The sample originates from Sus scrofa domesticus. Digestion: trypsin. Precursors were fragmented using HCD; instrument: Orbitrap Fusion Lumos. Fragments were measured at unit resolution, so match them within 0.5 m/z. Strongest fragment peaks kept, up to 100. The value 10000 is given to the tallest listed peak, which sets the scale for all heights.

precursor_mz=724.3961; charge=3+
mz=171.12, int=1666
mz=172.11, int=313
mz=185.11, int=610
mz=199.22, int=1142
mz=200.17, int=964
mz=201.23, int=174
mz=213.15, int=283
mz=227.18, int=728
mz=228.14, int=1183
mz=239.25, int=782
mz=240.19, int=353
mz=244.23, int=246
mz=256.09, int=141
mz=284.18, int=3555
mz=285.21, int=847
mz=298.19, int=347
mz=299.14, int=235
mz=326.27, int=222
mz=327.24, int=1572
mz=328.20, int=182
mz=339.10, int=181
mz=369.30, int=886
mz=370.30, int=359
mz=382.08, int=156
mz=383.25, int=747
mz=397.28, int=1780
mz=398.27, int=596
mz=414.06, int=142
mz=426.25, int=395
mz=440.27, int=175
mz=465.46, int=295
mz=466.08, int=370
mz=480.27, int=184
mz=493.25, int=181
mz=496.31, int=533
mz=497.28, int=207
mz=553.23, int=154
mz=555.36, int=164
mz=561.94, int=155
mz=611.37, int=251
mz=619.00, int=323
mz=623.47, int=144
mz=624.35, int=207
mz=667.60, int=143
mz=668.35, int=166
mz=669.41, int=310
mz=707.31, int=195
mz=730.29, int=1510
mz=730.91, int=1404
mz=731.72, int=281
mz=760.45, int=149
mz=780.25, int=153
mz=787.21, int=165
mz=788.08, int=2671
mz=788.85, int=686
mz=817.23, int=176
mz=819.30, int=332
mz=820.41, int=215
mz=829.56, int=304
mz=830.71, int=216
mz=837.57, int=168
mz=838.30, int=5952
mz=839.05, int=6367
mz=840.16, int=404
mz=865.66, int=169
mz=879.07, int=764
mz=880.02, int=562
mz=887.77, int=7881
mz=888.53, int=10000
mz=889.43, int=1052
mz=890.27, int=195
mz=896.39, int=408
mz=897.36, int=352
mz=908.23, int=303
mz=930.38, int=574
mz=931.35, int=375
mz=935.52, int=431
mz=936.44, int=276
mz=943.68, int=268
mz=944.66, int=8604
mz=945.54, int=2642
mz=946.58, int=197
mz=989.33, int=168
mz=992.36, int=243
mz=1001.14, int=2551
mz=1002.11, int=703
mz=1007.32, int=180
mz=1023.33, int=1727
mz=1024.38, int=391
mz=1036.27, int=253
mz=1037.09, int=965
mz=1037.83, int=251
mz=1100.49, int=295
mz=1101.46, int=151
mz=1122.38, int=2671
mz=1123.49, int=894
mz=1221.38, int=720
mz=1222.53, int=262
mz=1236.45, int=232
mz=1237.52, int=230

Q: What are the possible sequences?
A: VAIIVTDGR(+10)PQDQVNEVAAR(+10)
Probability: 99%

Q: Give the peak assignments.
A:
b2	171.12
y1	185.11
b4 2+	199.22
b3	284.18
y3	327.24
a4	369.30
b4	397.28
b4 iso1	398.27
y4	426.25
b5	496.31
b5 iso1	497.28
y11 2+	619.00
y6	669.41
y13 2+	730.29
y14 2+	788.08
y15 2+	838.30
y16 2+	887.77
y8	896.39
b9	935.52
b9 iso1	936.44
y17 2+	944.66
y18 2+	1001.14

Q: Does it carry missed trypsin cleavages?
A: No, none.

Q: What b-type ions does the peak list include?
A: b2, b3, b4, b5 and b9.